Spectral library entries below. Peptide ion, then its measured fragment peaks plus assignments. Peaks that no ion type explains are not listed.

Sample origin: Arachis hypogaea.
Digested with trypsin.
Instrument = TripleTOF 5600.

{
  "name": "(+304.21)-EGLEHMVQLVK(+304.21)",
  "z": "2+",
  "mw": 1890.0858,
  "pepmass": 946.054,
  "mass": [1324.680,451.315,870.445,1323.698,434.256,1001.504,604.356,1341.725,1228.630,550.379,733.392,1457.811],
  "I": [1.00,0.22,0.12,0.11,0.09,0.09,0.08,0.07,0.06,0.05,0.05,0.05],
  "annotation": ["b9-NH3+","y1+","b5+","b9-H2O+","b1+","b6+","b3+","b9+","b8+","y2+","b4+","y10+"]
}
Probability: 99%

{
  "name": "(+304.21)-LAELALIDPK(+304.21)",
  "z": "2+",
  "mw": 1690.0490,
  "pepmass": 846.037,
  "mass": [548.366,451.313,1143.702,418.301,802.502,489.337,915.596,618.386],
  "I": [1.00,0.27,0.25,0.21,0.16,0.14,0.13,0.12],
  "annotation": ["y2+","y1+","b8+","b1+","b5+","b2+","b6+","b3+"]
}
Probability: 99%

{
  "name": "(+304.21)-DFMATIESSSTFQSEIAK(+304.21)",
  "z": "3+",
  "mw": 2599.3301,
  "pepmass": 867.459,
  "mass": [870.425,451.316,305.210,522.364,567.306,852.410,769.378,635.429,851.509,764.484,983.513],
  "I": [1.00,0.87,0.63,0.61,0.57,0.54,0.48,0.43,0.35,0.32,0.22],
  "annotation": ["b5+","y1+","intact tag","y2+","b2+","b5-H2O+","b4+","y3+","y5+","y4+","b6+"]
}
Probability: 99%

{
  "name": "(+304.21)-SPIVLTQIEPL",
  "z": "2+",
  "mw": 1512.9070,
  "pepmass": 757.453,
  "mass": [392.241,814.537,1285.771,602.380,915.571,1156.728,1043.649,701.450,574.396,305.213,897.575,894.526,1025.613],
  "I": [1.00,0.57,0.48,0.45,0.38,0.33,0.32,0.23,0.19,0.16,0.15,0.13,0.13],
  "annotation": ["b1+","b5+","b9+","b3+","b6+","b8+","b7+","b4+","a3+","intact tag","b6-H2O+","y8-H2O+","y9+"]
}
Probability: 99%